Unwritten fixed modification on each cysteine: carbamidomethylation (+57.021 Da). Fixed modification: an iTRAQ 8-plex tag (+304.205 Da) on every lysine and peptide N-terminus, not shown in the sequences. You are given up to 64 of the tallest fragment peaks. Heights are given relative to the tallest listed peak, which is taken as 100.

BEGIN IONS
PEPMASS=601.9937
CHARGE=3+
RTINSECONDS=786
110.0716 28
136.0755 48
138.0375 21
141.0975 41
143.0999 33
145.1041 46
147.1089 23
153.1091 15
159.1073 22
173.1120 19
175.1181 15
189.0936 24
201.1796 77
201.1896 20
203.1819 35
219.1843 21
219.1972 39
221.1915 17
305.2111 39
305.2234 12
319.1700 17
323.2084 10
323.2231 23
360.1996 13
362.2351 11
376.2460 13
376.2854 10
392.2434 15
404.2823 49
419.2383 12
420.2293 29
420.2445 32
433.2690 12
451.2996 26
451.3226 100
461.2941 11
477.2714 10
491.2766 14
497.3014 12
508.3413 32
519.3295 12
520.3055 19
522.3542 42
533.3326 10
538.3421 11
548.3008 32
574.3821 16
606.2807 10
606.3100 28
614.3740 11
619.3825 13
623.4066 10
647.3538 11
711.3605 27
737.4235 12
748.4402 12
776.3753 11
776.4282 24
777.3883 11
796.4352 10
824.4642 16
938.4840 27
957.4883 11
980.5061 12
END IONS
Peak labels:
- 451.3226: y1
- 522.3542: y2
- 824.4642: y5
- 420.2445: b1
- 491.2766: b2
- 606.3100: b3
- 776.4282: b5
- 980.5061: b7
- 392.2434: a1
Putative peptide: DADLGFGSSQAK [99%]
Elemental formula: C64[13C]14H126N20[15N]2O26; Calculated monoisotopic mass: 1802.9624 Da; Share of listed intensity explained: 20%; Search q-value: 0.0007; Protein match: alpha,alpha-trehalose-phosphate synthase (UDP-forming) (Ahy_A03g015044, A0A445DZI3); Stretches of unproven order: L4-G5, F6-G7, S8-Q10

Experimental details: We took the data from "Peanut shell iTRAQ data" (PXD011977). Origin (species): Arachis hypogaea. Proteins were cut into peptides with trypsin. The mass spectrometer was TripleTOF 5600.